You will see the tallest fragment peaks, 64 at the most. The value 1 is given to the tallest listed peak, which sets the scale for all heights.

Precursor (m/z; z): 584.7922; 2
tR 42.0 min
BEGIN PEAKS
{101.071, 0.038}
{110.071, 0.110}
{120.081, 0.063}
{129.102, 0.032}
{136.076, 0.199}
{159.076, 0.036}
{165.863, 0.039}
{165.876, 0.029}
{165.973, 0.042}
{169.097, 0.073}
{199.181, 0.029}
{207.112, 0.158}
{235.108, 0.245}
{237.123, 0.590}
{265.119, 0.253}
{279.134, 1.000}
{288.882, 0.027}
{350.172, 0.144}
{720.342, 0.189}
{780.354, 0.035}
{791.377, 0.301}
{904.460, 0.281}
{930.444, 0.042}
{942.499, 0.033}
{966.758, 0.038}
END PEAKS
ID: TYLASQGWSR (probable, 90%)
Modified residues: none; Molecular formula: C52H77N15O16; Bonds covered: 3 of 9; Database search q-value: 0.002
Fragment matches: 720.342 [y6], 791.377 [y7], 904.460 [y8], 265.119 [b2], 237.123 [a2], 159.076 [internal AS], 101.071 [immonium Q], 136.076 [immonium Y]

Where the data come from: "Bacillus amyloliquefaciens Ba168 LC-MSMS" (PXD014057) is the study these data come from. Material from Bacillus amyloliquefaciens was analysed. Recorded for this sample: strain: Ba168 (CGMCC 6462); material: culture supernatant proteins; medium: inorganic nitrogen medium (glucose, ammonium sulfate); time: 72 h; extract: ammonium sulfate precipitate, tryptic digest. Digested with trypsin. Acquired on Q Exactive.